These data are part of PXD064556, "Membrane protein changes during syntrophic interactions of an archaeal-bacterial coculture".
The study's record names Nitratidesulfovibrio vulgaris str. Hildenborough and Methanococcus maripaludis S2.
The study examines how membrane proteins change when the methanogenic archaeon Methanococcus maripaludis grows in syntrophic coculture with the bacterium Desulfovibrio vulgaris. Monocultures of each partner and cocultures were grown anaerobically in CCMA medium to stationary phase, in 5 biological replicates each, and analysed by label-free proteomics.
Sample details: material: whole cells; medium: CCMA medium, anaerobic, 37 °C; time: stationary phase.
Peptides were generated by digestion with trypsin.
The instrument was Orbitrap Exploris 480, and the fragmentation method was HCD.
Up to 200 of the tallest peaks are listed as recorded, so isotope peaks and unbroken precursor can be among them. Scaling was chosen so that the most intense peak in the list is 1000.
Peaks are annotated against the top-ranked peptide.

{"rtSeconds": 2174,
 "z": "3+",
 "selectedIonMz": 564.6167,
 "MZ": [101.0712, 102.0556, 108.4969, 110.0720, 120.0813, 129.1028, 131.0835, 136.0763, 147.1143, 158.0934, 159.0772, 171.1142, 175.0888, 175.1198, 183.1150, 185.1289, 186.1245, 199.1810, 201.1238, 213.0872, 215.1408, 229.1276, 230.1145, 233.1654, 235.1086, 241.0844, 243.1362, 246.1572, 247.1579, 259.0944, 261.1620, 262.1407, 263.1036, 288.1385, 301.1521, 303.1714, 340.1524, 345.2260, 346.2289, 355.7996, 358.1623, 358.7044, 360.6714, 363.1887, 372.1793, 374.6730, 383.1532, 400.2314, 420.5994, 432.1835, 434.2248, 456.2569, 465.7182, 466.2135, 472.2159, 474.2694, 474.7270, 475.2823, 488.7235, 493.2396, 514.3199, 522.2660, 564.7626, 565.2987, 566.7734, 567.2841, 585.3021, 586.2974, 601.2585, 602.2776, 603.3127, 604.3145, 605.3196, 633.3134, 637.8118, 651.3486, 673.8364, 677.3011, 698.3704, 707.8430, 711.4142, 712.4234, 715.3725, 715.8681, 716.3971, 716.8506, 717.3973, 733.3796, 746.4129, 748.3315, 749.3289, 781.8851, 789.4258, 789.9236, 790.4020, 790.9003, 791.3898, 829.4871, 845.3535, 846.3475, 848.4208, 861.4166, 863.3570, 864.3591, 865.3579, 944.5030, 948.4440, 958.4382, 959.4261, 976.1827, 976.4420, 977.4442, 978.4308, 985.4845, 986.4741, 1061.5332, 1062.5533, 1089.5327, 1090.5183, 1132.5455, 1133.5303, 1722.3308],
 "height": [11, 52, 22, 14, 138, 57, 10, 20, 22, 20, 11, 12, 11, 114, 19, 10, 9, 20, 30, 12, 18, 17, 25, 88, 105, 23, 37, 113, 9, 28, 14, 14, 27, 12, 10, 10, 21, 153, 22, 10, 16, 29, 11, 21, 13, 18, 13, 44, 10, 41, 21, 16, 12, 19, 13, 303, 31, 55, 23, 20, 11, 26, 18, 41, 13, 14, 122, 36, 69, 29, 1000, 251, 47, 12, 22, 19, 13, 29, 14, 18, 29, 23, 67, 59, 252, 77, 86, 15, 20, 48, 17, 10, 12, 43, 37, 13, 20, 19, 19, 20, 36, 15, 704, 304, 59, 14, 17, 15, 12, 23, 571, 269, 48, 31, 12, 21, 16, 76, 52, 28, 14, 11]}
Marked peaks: imm. E 102.0556 | imm. F 120.0813 | y1-NH3 158.0934 | internal VA 171.1142 | y1 175.1198 | internal IE-CO 215.1408 | y2-NH3 229.1276 | a2 235.1086 | internal EE-H2O 241.0844 | internal IE 243.1362 | y2 246.1572 | y2 iso1 247.1579 | internal EE 259.0944 | b2 263.1036 | internal EEV-H2O 340.1524 | y3 345.2260 | y3 iso1 346.2289 | internal EEV 358.1623 | y6^2+ 358.7044 | internal IEE 372.1793 | b6^2+ 374.6730 | b7^2+ 432.1835 | y4-H2O 456.2569 | internal READ 472.2159 | y4 474.2694 | b8^2+ 488.7235 | y5-H2O 585.3021 | y5 603.3127 | y5 iso1 604.3145 | y5 iso2 605.3196 | y12^2+ 715.3725 | y12^2+ iso1 715.8681 | y6 716.3971 | y6 iso1 717.3973 | b6 748.3315 | b6 iso1 749.3289 | y7 829.4871 | b7-H2O 845.3535 | b7 863.3570 | b7 iso1 864.3591 | b7 iso2 865.3579 | y8 944.5030 | a8 948.4440 | b8-H2O 958.4382 | b8-NH3 959.4261 | b8 976.4420 | b8 iso1 977.4442 | a9 1061.5332 | b9 1089.5327
Candidate peptides:
1. DFEREADLIEEVAR: secure, 99%
Modifications: none
Calculated mass: 1690.8162 Da
Backbone bonds with an ion: 9 of 13
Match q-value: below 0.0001
From protein: Phenylalanine--tRNA ligase beta subunit (pheT, Q728S0)
Location: 456-469
Species: Nitratidesulfovibrio vulgaris
Stretches of unproven order: D1-F2, E3-A6